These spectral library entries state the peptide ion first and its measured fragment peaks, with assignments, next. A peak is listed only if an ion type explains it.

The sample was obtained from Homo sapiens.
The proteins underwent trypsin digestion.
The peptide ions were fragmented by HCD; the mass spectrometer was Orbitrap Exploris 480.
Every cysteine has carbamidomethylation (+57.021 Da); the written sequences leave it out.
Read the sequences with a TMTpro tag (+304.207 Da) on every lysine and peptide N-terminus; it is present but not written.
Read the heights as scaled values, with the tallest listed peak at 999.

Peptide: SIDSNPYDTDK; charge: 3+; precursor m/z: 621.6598
945.484|127 y5 / 821.431|999 b5 / 804.408|74 b5-NH3 / 803.421|126 b5-H2O / 793.437|221 a5 /
782.421|397 y4 / 764.411|131 y4-H2O / 707.389|337 b4 / 689.378|205 b4-H2O / 667.394|323 y3 /
566.346|344 y2 / 505.330|269 b2 / 451.319|576 y1 / 392.246|405 b1 / 376.150|306 int. PYD /
305.214|309 cleaved tag / 261.123|106 int. PY / 233.128|534 int. PY-CO / 212.103|115 int. NP / 136.076|157 immonium Y
P(correct): 99%

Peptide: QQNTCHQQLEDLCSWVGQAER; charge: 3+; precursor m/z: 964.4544
1562.729|199 y13 / 1450.643|189 y12 13C / 1449.642|166 y12 / 1320.598|223 y11 / 1205.570|281 y10 /
1092.488|215 y9 / 936.454|424 b5 / 932.458|174 y8 / 845.431|181 y7 / 843.898|264 b11²⁺ /
776.424|207 b4 / 675.376|183 b3 / 665.318|301 b8²⁺ / 659.349|166 y6 / 601.288|422 b7²⁺ /
561.331|184 b2 / 560.279|332 y5 / 537.259|269 b6²⁺ / 433.273|291 b1 / 305.215|180 cleaved tag /
175.119|668 y1 / 110.071|999 immonium H
P(correct): 99%

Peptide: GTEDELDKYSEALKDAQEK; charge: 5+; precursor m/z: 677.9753
1064.506|141 b7 / 938.475|83 b11²⁺ / 894.485|131 y5 / 863.995|141 y10²⁺ / 836.395|999 b5 /
830.438|109 b9²⁺ / 820.477|116 y9²⁺ / 808.400|81 a5 / 779.458|134 y4 / 755.958|163 y8²⁺ /
748.908|694 b8²⁺ / 732.456|110 int. ALKD / 720.439|153 y7²⁺ / 708.420|180 y3 / 707.353|691 b4 /
691.394|114 y3-NH3 / 663.897|218 y6²⁺ / 661.420|185 int. LDK / 592.326|412 b3 / 580.362|404 y2 /
576.331|76 y10³⁺ / 548.336|446 int. DK / 463.283|177 b2 / 451.320|472 y1 / 362.235|81 b1 /
345.709|90 y3-H2O²⁺ / 305.214|638 cleaved tag / 245.077|209 int. ED / 229.118|95 int. LD / 217.082|118 int. SE /
136.076|729 immonium Y
P(correct): 99%

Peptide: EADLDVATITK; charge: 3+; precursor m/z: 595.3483
1101.573|71 b8-H2O / 947.501|92 b6 / 848.432|999 b5 / 766.499|60 y4 / 733.405|101 b4 /
665.451|78 y3 / 620.321|464 b3 / 552.368|594 y2 / 505.294|85 b2 / 451.320|292 y1 /
434.257|98 b1 / 406.262|134 a1 / 305.215|94 cleaved tag / 229.118|81 int. DL / 173.092|44 int. AT
P(correct): 99%